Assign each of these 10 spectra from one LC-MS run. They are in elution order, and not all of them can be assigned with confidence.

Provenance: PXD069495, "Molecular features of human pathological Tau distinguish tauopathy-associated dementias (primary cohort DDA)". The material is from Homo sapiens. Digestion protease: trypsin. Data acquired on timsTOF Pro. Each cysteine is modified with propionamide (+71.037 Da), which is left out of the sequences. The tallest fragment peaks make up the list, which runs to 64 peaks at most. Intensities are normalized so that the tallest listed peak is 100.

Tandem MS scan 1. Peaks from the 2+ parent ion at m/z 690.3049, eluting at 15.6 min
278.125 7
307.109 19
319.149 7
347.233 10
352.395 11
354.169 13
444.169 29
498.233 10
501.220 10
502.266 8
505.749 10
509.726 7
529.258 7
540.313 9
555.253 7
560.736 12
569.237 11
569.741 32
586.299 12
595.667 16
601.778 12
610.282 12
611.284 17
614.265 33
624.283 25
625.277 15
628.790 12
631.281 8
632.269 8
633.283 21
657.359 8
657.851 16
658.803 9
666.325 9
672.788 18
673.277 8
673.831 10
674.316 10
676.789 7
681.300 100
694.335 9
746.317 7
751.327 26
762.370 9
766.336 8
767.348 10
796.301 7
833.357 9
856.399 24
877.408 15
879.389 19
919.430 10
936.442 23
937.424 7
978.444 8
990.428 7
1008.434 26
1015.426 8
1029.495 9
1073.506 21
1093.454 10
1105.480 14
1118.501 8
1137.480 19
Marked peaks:
  307.109 y2
  444.169 y3
  614.265 y5
  751.327 y6
  879.389 y7
  1008.434 y8
  1137.480 y9
  569.237 y9^2
  501.220 b4
  766.336 b6
  936.442 b8
  1073.506 b9
  624.283 b10^2
  990.428 y8-H2O
  560.736 y9-NH3^2
  354.169 b3-H2O
  919.430 b8-NH3
  681.300 precursor-H2O^2
Peptide call: ELEEQHGIHCN
Confidence in the match: high, 99%
Lower-ranked matches: n/a
Molecular formula: C56H86N18O21S
Share of listed intensity explained: 45%
Protein's organism: Homo sapiens
Peptide ends: one end was not made by the enzyme
Stretches of unproven order: E1-L2, G7-I8

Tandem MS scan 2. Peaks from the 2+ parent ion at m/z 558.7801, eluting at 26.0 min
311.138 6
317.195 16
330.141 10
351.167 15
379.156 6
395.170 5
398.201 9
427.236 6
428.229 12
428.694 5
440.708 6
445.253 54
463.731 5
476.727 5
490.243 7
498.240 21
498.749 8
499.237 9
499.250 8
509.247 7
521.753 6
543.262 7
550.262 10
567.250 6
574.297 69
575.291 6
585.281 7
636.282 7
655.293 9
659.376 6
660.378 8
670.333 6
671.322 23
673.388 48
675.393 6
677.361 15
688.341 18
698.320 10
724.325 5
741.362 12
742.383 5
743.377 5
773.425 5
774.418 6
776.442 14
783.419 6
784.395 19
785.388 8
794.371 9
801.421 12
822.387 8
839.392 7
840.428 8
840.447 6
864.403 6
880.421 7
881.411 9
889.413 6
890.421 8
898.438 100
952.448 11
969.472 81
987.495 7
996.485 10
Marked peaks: nothing assigned
Peptide call: unidentified

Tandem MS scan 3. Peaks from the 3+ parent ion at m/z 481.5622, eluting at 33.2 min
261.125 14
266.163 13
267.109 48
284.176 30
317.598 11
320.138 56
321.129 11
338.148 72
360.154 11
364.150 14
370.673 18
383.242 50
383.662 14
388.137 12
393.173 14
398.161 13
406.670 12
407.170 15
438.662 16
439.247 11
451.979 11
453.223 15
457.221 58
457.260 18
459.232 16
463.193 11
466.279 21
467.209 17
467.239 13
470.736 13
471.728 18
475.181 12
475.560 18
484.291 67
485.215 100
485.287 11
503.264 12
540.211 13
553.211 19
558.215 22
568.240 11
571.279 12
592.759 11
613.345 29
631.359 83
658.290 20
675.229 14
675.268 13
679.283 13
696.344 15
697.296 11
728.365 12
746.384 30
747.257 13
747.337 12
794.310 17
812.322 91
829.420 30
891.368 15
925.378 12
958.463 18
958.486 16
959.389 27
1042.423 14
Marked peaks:
  284.176 y2
  383.242 y3
  484.291 y4
  631.359 y5
  746.384 y6
  829.420 y7
  958.463 y8
  267.109 b2
  338.148 b3
  485.215 b4
  697.296 b6
  812.322 b7
  406.670 b7^2
  959.389 b8
  266.163 y2-H2O
  466.279 y4-H2O
  613.345 y5-H2O
  728.365 y6-H2O
  470.736 y8-H2O^2
  320.138 b3-H2O
  467.209 b4-H2O
  679.283 b6-H2O
  794.310 b7-H2O
  1042.423 b9-H2O
  457.221 a4
  475.560 precursor-H2O^3
  360.154 internal FET[-18.0106]
  364.150 internal DFT
  475.181 internal FET[-18.0106]D
Peptide call: HEAFET[-18.0106]DFTVHK
Confidence in the match: fairly high, 85%
Lower-ranked matches: n/a
Molecular formula: C66H91N17O20
Share of listed intensity explained: 67%
Protein's organism: Homo sapiens
Stretches of unproven order: H1-E2, H11-K12

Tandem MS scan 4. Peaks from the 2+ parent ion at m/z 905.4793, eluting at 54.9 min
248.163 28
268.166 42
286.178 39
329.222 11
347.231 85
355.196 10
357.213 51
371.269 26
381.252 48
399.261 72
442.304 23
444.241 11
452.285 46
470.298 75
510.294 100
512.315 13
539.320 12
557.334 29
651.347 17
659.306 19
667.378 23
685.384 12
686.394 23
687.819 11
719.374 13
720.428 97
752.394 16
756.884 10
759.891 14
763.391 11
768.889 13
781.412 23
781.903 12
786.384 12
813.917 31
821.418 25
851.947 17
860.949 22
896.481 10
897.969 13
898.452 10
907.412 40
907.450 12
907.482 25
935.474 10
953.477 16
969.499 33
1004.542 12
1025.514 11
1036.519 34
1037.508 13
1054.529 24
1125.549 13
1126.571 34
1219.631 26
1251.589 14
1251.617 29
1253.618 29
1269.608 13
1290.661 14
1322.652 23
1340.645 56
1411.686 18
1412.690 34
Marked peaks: nothing assigned
Peptide call: no peptide assigned

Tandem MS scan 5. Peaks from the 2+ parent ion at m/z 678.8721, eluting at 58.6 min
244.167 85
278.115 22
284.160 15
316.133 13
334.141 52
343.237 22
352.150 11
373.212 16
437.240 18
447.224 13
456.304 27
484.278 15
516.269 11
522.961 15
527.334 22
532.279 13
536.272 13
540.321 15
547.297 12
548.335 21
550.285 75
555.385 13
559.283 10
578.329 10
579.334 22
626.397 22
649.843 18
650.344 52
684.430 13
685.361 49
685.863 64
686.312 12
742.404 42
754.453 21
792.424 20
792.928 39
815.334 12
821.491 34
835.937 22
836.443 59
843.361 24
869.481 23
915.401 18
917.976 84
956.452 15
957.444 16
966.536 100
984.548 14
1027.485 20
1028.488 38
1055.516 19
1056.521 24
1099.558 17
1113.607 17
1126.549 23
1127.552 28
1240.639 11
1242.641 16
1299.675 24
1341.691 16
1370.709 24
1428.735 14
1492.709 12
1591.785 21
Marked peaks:
  527.334 y5
  626.397 y6
  754.453 y7
  869.481 y8
  966.536 y9
  540.321 y10^2
  278.115 b2
Peptide call: YNLPN[+0.9840]QVAPLAR
Confidence in the match: medium, 80%
Lower-ranked matches: n/a

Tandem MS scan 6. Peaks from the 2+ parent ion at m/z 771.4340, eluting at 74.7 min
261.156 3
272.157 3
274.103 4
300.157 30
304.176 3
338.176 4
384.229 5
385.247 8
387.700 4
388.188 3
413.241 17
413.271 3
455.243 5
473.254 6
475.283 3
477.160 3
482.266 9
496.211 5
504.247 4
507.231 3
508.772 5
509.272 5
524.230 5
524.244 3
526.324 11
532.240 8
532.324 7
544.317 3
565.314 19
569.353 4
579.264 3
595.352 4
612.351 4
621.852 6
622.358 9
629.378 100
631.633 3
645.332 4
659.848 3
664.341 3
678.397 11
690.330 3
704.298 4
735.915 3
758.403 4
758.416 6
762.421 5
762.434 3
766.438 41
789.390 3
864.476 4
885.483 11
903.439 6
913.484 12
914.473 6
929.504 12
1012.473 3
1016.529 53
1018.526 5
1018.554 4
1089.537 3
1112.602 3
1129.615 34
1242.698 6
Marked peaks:
  532.324 y4
  629.378 y5
  766.438 y6
  929.504 y7
  1016.529 y8
  508.772 y8^2
  1129.615 y9
  565.314 y9^2
  1242.698 y10
  621.852 y10^2
  678.397 y11^2
  735.915 y12^2
  300.157 b3
  413.241 b4
  526.324 b5
  913.484 b8
  304.176 y2-H2O
  612.351 y5-NH3
  1112.602 y9-NH3
  595.352 b6-H2O
  758.403 b7-H2O
  272.157 a3
  385.247 a4
  885.483 a8
  762.421 precursor-H2O^2
  509.272 y8^2 M+1
  622.358 y10^2 M+1
Peptide call: ADLILSYHPPIFR
Confidence in the match: high, 99%
Lower-ranked matches: n/a
Molecular formula: C74H112N18O18
Share of listed intensity explained: 74%
Protein's organism: Homo sapiens
Stretches of unproven order: P10-R13

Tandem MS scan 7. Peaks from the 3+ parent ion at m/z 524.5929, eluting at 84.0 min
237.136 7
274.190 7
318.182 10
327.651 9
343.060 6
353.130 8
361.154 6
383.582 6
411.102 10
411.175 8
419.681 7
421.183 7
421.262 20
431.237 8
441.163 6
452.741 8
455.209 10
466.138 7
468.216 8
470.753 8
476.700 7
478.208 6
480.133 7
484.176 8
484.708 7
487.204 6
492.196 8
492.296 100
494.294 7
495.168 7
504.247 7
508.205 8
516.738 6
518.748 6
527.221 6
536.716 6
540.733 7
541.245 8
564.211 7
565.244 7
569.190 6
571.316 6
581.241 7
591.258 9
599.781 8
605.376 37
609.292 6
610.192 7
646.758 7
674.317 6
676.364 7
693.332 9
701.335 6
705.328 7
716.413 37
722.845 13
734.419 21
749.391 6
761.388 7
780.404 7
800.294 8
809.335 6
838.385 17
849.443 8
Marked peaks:
  274.190 y2
  421.262 y3
  492.296 y4
  605.376 y5
  734.419 y6
  849.443 y7
  419.681 b7^2
  540.733 b9^2
  716.413 y6-H2O
  480.133 b4-NH3
  318.182 internal AFV
Peptide call: KVESLLDELAFVR plus an iron(III) ion in place of three protons (+52.911 Da), site not determined
Confidence in the match: fairly high, 90%
Lower-ranked matches: n/a
Protein's organism: Homo sapiens

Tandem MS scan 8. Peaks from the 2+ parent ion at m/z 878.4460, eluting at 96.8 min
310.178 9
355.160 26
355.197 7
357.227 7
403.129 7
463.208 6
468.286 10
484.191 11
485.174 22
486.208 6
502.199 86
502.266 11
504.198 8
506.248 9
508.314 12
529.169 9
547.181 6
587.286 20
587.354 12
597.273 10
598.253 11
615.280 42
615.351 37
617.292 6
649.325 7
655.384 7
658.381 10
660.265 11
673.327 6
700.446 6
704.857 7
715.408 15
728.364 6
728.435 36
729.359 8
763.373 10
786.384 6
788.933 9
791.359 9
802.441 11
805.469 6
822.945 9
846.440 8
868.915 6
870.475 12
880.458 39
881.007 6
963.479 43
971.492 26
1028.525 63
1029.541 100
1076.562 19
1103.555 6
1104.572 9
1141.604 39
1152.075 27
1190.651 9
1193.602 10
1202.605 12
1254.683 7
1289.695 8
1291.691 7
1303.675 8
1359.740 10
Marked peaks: nothing assigned
Peptide call: not identified

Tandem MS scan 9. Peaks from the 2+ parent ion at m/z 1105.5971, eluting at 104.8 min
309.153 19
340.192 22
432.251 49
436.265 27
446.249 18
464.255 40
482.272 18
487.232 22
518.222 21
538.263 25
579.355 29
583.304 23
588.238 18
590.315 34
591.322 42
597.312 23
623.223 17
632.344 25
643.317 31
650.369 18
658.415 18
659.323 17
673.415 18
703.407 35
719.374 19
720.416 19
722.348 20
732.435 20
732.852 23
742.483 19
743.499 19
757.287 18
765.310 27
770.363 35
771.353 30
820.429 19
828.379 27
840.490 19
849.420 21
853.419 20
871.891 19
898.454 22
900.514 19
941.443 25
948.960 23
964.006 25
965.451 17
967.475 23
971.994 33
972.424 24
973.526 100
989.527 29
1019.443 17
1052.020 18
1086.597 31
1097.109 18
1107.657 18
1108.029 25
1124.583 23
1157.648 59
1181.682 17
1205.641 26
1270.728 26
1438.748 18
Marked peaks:
  432.251 y4
  590.315 y6
  703.407 y7
  973.526 y10
  1086.597 y11
  1157.648 y12
  1270.728 y13
  770.363 b7
  1124.583 b11
  464.255 b5-H2O
Peptide call: [-18.0106]-EGISINCGLLALGNVISALGDK
Confidence in the match: low, 40%
Lower-ranked matches: n/a

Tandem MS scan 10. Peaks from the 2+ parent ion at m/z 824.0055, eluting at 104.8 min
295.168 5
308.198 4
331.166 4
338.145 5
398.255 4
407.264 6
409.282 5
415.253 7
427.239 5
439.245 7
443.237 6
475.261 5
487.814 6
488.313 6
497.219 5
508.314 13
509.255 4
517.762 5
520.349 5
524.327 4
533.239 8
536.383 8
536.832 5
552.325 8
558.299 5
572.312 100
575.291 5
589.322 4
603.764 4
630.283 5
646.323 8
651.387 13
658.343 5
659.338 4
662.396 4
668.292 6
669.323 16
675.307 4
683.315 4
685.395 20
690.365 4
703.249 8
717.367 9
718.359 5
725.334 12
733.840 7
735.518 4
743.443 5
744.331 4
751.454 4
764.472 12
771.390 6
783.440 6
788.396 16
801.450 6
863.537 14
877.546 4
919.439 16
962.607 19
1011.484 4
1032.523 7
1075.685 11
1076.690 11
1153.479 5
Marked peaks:
  475.261 y4
  572.312 y5
  685.395 y6
  409.282 b4
  863.537 b8
  962.607 b9
  1075.685 b10
  508.314 y5-CH4SO
  308.198 internal LPP
  407.264 internal VLPP
  536.383 internal PILVL
  552.325 internal PMPIL
  651.387 internal PMPILV
  1076.690 b10 M+1
Peptide call: VVLPMPILVLPPIVM[+15.9949]
Confidence in the match: low, 40%
Lower-ranked matches: VVLPMPILVLPP[+15.9949]IVM (very low, 30%)